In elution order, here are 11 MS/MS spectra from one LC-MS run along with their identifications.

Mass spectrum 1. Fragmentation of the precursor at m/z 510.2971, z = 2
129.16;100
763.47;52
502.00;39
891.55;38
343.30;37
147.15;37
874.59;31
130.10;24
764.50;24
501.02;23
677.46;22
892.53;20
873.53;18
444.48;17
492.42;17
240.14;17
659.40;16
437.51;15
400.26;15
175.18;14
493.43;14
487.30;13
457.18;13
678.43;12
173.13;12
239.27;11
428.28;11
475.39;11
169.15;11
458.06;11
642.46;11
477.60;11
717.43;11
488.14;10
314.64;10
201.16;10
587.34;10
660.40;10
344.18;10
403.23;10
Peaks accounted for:
- 147.15: y1
- 343.30: y3
- 444.48: y4
- 763.47: y7
- 891.55: y8
- 677.46: b6
- 873.53: b8
- 129.16: y1-18
- 240.14: b2-17
- 659.40: b6-18
- 239.27: b2-18 or b4^2
- 437.51: b8^2 or y8-18^2
- 678.43: b6 iso1
- 764.50: y7 iso1
- 892.53: y8 iso1
Proposed peptide: KQGYVTPVK
Confidence: almost certain
Mods: none; Calculated monoisotopic mass: 1018.5811 Da; Explained intensity: 55%; Bond coverage: 5 of 8; From protein: Cathepsin L (A0A913XHW7)

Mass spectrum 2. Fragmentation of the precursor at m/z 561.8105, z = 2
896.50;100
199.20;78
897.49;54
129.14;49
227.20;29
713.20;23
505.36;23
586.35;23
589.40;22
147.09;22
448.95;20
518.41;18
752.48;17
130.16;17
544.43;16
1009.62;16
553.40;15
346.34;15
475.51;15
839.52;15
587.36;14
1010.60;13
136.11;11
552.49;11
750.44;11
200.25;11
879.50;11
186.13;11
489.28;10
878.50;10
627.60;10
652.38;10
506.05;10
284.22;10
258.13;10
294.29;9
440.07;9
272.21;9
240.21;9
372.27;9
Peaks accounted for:
- 147.09: y1
- 346.34: y3
- 518.41: y5
- 589.40: y6
- 752.48: y7
- 839.52: y8
- 896.50: y9
- 448.95: y9^2
- 1009.62: y10
- 505.36: y10^2
- 227.20: b2
- 284.22: b3
- 129.14: y1-18
- 878.50: y9-18
- 879.50: y9-17
- 199.20: a2
- 136.11: immonium Y
- 897.49: y9 iso1
Proposed peptide: LLGSYAGDKAK
Confidence: almost certain
Mods: none; Calculated monoisotopic mass: 1121.6081 Da; Explained intensity: 65%; Bond coverage: 8 of 10

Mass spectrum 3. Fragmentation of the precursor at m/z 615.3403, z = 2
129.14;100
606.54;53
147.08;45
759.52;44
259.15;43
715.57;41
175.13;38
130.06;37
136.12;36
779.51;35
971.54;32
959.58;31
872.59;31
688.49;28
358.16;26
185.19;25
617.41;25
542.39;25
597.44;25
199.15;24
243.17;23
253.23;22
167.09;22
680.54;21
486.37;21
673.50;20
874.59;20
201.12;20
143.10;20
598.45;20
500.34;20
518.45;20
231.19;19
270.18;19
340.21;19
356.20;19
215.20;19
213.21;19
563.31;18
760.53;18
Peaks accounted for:
- 147.08: y1
- 518.45: y4
- 617.41: y5
- 688.49: y6
- 759.52: y7
- 872.59: y8
- 971.54: y9
- 486.37: y9^2
- 259.15: b2
- 358.16: b3
- 129.14: y1-18
- 500.34: y4-18
- 340.21: b3-18
- 231.19: a2
- 606.54: p-18^2
- 760.53: y7 iso1
Proposed peptide: EEVLAAVKNEK
Confidence: almost certain
Mods: none; Calculated monoisotopic mass: 1228.6663 Da; Explained intensity: 47%; Bond coverage: 7 of 10; From protein: Rootletin-like coiled-coil domain-containing protein (A0A913X998)

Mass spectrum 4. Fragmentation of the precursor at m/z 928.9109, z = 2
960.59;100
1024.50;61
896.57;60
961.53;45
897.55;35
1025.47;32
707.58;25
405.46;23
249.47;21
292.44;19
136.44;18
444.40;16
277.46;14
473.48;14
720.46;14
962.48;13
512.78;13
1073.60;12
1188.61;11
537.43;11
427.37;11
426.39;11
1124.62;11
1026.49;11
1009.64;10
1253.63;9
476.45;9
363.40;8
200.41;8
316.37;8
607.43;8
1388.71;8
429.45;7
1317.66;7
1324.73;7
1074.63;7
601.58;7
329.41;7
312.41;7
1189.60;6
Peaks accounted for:
- 537.43: y5
- 1024.50: y9
- 512.78: y9^2
- 277.46: b2
- 405.46: b3
- 476.45: b4
- 720.46: b6
- 1188.61: b10-17
- 249.47: a2
- 136.44: immonium Y
- 1025.47: y9 iso1
- 1189.60: b10-17 iso1
Proposed peptide: IYQAEDIPQM[Oxidation]DTGM[Oxidation]GR
Confidence: highly likely
Mods: oxidation on M10 and oxidation on M14; Calculated monoisotopic mass: 1855.8080 Da; Explained intensity: 32%; Bond coverage: 6 of 15; From protein: C2 domain-containing protein (A0A913YG55)

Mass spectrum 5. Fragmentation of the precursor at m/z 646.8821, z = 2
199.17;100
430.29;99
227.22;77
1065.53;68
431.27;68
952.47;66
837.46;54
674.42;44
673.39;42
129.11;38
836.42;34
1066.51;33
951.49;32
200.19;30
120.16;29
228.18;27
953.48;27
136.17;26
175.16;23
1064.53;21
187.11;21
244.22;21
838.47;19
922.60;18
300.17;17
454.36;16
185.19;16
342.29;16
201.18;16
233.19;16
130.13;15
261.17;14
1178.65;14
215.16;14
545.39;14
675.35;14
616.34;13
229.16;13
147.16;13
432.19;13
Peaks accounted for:
- 147.16: y1
- 244.22: y2
- 454.36: y4
- 922.60: y9
- 187.11: b2
- 300.17: b3
- 129.11: y1-18
Proposed peptide: GELAGAIVQPLPK
Confidence: highly likely
Mods: none; Calculated monoisotopic mass: 1291.7500 Da; Explained intensity: 12%; Bond coverage: 6 of 12

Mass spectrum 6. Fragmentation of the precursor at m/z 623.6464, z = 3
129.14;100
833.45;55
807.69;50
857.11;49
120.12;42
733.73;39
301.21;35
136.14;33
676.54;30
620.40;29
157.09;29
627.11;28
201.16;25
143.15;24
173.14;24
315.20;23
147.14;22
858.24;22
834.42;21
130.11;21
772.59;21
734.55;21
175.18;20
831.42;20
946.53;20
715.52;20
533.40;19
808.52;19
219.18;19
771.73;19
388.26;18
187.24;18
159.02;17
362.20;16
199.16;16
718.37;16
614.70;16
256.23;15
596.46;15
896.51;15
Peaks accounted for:
- 147.14: y1
- 301.21: y3
- 388.26: y4
- 627.11: y11^2
- 676.54: y12^2
- 733.73: y13^2
- 807.69: y14^2
- 857.11: y15^2
- 157.09: b2
- 256.23: b3
- 129.14: a2 or y1-18
- 833.45: b8 or b15^2
- 120.12: immonium F
- 136.14: immonium Y
Proposed peptide: GVVFDVSEEKDLYSPGK
Confidence: almost certain
Mods: none; Calculated monoisotopic mass: 1867.9204 Da; Explained intensity: 51%; Bond coverage: 8 of 16; From protein: Cytochrome b5 heme-binding domain-containing protein (A0A913WSQ5)

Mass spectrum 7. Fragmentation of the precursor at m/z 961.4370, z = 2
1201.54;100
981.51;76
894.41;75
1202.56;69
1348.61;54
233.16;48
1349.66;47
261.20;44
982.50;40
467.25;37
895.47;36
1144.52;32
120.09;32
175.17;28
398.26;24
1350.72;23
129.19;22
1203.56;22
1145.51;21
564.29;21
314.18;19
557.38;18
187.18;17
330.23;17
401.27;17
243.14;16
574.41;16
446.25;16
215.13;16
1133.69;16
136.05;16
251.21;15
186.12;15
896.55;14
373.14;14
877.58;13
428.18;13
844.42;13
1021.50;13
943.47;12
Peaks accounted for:
- 175.17: y1
- 467.25: y3
- 894.41: y7
- 981.51: y8
- 1144.52: y9
- 1201.54: y10
- 1348.61: y11
- 261.20: b2
- 446.25: b4
- 574.41: b5
- 564.29: y4-18
- 243.14: b2-18
- 314.18: b3-18
- 428.18: b4-18
- 557.38: b5-17
- 233.16: a2
- 136.05: immonium Y
- 895.47: y7 iso1
- 982.50: y8 iso1
- 1145.51: y9 iso1
- 1202.56: y10 iso1
- 1349.66: y11 iso1
Proposed peptide: FLANQFGYSPTNDYER
Confidence: almost certain
Mods: none; Calculated monoisotopic mass: 1920.8642 Da; Explained intensity: 73%; Bond coverage: 9 of 15; From protein: Glutathione S-transferase (A0A913WUK5)

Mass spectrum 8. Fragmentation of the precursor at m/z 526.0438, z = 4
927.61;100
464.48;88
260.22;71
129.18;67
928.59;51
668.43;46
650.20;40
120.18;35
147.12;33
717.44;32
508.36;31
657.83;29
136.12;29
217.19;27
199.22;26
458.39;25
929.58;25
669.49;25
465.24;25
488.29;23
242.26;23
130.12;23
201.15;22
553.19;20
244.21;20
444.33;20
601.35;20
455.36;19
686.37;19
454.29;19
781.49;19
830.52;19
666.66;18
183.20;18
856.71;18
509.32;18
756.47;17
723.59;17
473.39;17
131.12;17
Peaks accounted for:
- 147.12: y1
- 260.22: y2
- 717.44: y6
- 830.52: y7
- 927.61: y8
- 464.48: y8^2
- 686.37: y12^2
- 129.18: y1-18
- 454.29: b4-17
- 601.35: b5-17
- 242.26: b2 or y2-18
- 120.18: immonium F
- 928.59: y8 iso1
Proposed peptide: IQDNFLKDTVPLDKVDLK
Confidence: highly likely
Mods: none; Calculated monoisotopic mass: 2100.1467 Da; Explained intensity: 47%; Bond coverage: 6 of 17; From protein: DJ-1/PfpI domain-containing protein (A0A913XRD9)

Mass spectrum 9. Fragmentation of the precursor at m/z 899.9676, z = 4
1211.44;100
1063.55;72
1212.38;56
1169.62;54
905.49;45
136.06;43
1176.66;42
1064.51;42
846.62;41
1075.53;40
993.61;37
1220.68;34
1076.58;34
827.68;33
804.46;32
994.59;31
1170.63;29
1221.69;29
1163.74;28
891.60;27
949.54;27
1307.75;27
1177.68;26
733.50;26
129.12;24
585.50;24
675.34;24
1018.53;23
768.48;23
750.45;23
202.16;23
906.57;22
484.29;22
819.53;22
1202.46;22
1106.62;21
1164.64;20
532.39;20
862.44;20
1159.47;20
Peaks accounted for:
- 675.34: y6
- 804.46: y7
- 905.49: y8
- 1018.53: y9
- 1075.53: y10
- 827.68: y16^2
- 1211.44: y23^2
- 202.16: b2
- 949.54: b8
- 1063.55: b9
- 532.39: b9^2
- 1176.66: b10
- 129.12: y1-18
- 136.06: immonium Y
- 906.57: y8 iso1
- 1064.51: b9 iso1
- 1076.58: y10 iso1
- 1177.68: b10 iso1
Proposed peptide: SNLKLDYDNIPTVVFSHPPIGTIGLTEEQAAEK
Confidence: highly likely
Mods: none; Calculated monoisotopic mass: 3595.8410 Da; Explained intensity: 51%; Bond coverage: 10 of 32; From protein: Glutathione-disulfide reductase (A0A913X0Z9)

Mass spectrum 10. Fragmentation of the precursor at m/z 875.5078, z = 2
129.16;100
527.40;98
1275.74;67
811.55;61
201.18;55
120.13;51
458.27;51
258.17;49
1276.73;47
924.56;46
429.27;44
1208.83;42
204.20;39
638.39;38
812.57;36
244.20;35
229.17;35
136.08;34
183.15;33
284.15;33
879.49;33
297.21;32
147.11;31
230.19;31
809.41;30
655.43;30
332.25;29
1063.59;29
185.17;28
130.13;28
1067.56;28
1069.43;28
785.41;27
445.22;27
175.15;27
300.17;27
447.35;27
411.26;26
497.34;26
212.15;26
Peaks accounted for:
- 147.11: y1
- 204.20: y2
- 527.40: y5
- 655.43: y6
- 811.55: y8
- 924.56: y9
- 1208.83: y12
- 201.18: b2
- 300.17: b3
- 429.27: b4
- 129.16: y1-18
- 183.15: b2-18
- 411.26: b4-18
- 809.41: b8-17
- 812.57: y8 iso1
Proposed peptide: EAVEIGNLLGVQPLIGK
Confidence: almost certain
Mods: none; Calculated monoisotopic mass: 1749.0036 Da; Explained intensity: 45%; Bond coverage: 10 of 16

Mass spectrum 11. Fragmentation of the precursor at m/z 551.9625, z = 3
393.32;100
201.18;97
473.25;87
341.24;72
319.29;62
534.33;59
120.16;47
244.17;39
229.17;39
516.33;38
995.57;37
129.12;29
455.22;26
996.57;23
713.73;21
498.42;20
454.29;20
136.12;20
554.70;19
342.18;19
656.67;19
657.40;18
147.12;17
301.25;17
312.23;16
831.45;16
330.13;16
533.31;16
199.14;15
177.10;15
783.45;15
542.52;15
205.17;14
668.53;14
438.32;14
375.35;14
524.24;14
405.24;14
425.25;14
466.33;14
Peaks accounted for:
- 147.12: y1
- 455.22: y7^2
- 995.57: y8
- 498.42: y8^2
- 554.70: y9^2
- 656.67: y11^2
- 438.32: y11^3
- 713.73: y12^2
- 229.17: b2
- 129.12: y1-18
- 405.24: y3-18
- 533.31: y4-18
- 534.33: y4-17
- 201.18: a2
- 120.16: immonium F
- 996.57: y8 iso1
Proposed peptide: DLLGFLSDEIKFEK
Confidence: highly likely
Mods: none; Calculated monoisotopic mass: 1652.8661 Da; Explained intensity: 42%; Bond coverage: 6 of 13; From protein: Complement component 1 Q subcomponent-binding protein, mitochondrial (A0A913X2J7)

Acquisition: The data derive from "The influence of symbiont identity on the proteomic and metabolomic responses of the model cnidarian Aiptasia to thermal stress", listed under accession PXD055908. Biological source: Exaiptasia diaphana. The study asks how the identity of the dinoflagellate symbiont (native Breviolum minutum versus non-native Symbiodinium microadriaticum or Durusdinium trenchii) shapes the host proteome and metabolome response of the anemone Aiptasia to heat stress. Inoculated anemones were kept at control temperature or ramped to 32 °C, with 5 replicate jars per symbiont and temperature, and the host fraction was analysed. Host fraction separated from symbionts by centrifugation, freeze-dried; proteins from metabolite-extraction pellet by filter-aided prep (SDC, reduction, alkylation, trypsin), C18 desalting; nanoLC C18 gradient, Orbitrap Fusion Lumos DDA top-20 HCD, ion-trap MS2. Sample conditions: material: host tissue fraction (symbionts removed). The proteins had been digested by trypsin. Instrument: Orbitrap Fusion Lumos; fragmentation: HCD. Low-resolution MS/MS; allow 0.5 m/z on fragment masses.